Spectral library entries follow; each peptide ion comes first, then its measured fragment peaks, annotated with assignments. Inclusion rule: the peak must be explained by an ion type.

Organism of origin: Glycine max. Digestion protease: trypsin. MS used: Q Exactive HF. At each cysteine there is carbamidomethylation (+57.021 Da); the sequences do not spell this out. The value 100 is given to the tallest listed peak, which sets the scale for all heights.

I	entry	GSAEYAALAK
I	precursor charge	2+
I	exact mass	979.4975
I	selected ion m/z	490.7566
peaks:
84.08 / 16 = imm K-NH3;
86.10 / 75 = imm L/I;
102.06 / 29 = imm E;
117.07 / 71 = a2;
127.05 / 17 = b2-H2O;
129.10 / 39 = y1-H2O;
130.09 / 76 = y1-NH3;
131.08 / 30 = internal-SA-CO;
136.08 / 45 = imm Y;
145.06 / 53 = b2;
147.11 / 52 = y1;
159.08 / 23 = internal-SA;
173.09 / 47 = internal-AE-CO;
198.09 / 100 = b3-H2O;
201.09 / 50 = internal-AE;
218.15 / 70 = y2;
235.11 / 21 = internal-YA;
256.17 / 18 = internal-AAL;
306.14 / 44 = internal-YAA;
331.23 / 38 = y3;
364.15 / 26 = internal-AEY;
402.27 / 33 = y4;
435.19 / 21 = internal-AEYA;
473.31 / 50 = y5;
636.37 / 84 = y6;
747.40 / 16 = y7-H2O;
765.41 / 39 = y7
$$$$
Confidence in the match: 0.99

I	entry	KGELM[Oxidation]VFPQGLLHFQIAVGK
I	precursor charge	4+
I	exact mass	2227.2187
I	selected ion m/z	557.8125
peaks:
186.12 / 15 = b2;
198.12 / 11 = internal-PQ-CO;
204.13 / 70 = y2;
226.12 / 36 = internal-PQ;
283.14 / 24 = internal-PQG;
288.14 / 8 = b5++;
299.17 / 9 = internal-QGL;
303.20 / 31 = y3;
374.24 / 22 = y4;
396.22 / 19 = internal-PQGL;
428.25 / 54 = b4;
487.32 / 10 = y5;
509.31 / 12 = internal-PQGLL;
511.29 / 73 = b5-CH4SO;
526.28 / 12 = internal-LHFQ;
575.28 / 74 = b5;
610.35 / 31 = b6-CH4SO;
615.38 / 7 = y6;
646.36 / 58 = a6;
674.35 / 100 = b6;
757.43 / 10 = b7-CH4SO;
762.45 / 14 = y7;
821.42 / 12 = b7;
899.50 / 26 = y8;
1012.60 / 9 = y9;
1182.69 / 10 = y11;
1183.69 / 10 = y11 13C
$$$$
Confidence in the match: 0.99

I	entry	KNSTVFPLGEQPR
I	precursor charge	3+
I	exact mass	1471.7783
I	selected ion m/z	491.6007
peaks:
102.06 / 4 = imm E;
120.08 / 100 = imm F;
158.09 / 4 = y1-NH3;
175.12 / 13 = y1;
183.15 / 22 = internal-PL-CO;
187.07 / 4 = internal-GE;
201.12 / 9 = internal-TV;
211.14 / 7 = internal-PL;
243.14 / 4 = b2;
255.15 / 12 = y2-NH3;
272.17 / 10 = y2;
398.72 / 4 = y7++;
400.23 / 10 = y3;
512.29 / 6 = b5-H2O;
529.27 / 4 = y4;
530.29 / 18 = b5;
586.29 / 61 = y5;
649.36 / 4 = a6;
659.35 / 6 = b6-H2O;
660.34 / 6 = b6-NH3;
677.36 / 20 = b6;
699.38 / 25 = y6;
796.43 / 26 = y7
$$$$
Confidence in the match: 0.99

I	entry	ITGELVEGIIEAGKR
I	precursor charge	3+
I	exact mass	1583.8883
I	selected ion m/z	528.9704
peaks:
175.12 / 43 = y1;
187.14 / 60 = a2;
197.13 / 14 = b2-H2O;
215.14 / 49 = b2;
254.15 / 14 = b3-H2O;
288.12 / 49 = internal-TGE;
300.16 / 51 = internal-GEL;
342.20 / 14 = internal-ELV;
360.24 / 14 = y3;
401.20 / 30 = b4;
431.27 / 38 = y4;
560.32 / 42 = y5;
673.40 / 61 = y6;
786.48 / 13 = y7;
843.50 / 75 = y8;
972.55 / 100 = y9;
1071.62 / 34 = y10
$$$$
Confidence in the match: 0.99

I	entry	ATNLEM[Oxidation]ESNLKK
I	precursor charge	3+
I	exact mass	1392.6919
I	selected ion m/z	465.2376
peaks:
102.06 / 29 = imm E;
129.10 / 100 = y1-H2O;
130.09 / 31 = y1-NH3;
145.10 / 86 = a2;
147.11 / 50 = y1;
155.08 / 16 = b2-H2O;
173.09 / 49 = b2;
275.21 / 22 = y2;
488.74 / 17 = y8-H2O++;
589.36 / 30 = y5;
718.41 / 23 = y6;
801.45 / 27 = y7-CH4SO;
865.45 / 22 = y7;
930.49 / 21 = y8-CH4SO;
994.49 / 27 = y8
$$$$
Confidence in the match: 0.99